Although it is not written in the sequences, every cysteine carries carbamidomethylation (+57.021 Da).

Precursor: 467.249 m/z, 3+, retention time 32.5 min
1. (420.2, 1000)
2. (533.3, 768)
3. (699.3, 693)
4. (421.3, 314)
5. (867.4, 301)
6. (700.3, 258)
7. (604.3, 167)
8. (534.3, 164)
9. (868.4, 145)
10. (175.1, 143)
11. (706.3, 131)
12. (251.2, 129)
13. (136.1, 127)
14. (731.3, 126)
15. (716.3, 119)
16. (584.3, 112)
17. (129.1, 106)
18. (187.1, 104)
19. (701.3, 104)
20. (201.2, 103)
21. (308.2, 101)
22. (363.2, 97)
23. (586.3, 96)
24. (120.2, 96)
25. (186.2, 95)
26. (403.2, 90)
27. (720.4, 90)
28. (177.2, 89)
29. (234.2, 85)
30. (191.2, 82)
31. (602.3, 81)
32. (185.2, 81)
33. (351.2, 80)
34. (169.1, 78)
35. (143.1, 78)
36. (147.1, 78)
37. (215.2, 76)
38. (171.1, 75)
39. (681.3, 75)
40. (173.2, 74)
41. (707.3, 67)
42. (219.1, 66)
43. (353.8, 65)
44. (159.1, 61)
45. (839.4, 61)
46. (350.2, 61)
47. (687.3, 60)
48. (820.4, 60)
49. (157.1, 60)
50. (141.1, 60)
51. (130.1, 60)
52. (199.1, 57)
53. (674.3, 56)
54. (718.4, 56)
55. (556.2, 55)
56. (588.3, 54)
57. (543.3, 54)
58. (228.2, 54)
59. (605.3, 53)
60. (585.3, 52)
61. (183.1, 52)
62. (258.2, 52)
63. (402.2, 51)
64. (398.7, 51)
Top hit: IHGIYDPAIGSTR
Estimated confidence: 99%
Runners-up: none found
Chemical formula: C62H98N18O19 | Theoretical neutral mass: 1398.7256 Da | Intensity explained: 58% | Backbone bonds with an ion: 9 of 12 | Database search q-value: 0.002 | Residues the ladder does not order: I1-H2, I4-Y5, S11-T12
Matched peaks: y1 at 175.1, y3 at 363.2, y4 at 420.2, y5 at 533.3, y6 at 604.3, y7^2+ at 351.2, b2 at 251.2, b3 at 308.2, b5 at 584.3, b6 at 699.3, b6^2+ at 350.2, b7^2+ at 398.7, b8 at 867.4, y1-18 at 157.1, y2-18 at 258.2, y4-18 at 402.2, b4-18 or y4-17 at 403.2, immonium Y at 136.1, y5 isotope at 534.3, b5 isotope at 585.3, y6 isotope at 605.3, b6 isotope at 700.3, b8 isotope at 868.4

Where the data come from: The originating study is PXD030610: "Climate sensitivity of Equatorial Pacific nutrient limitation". Recorded for this sample: organism: marine plankton community; material: filtered near-surface seawater particles. The protein sample was treated with trypsin for digestion. Mass spectrometer: Orbitrap Fusion. Fragments were measured at unit resolution, so match them within 0.5 m/z.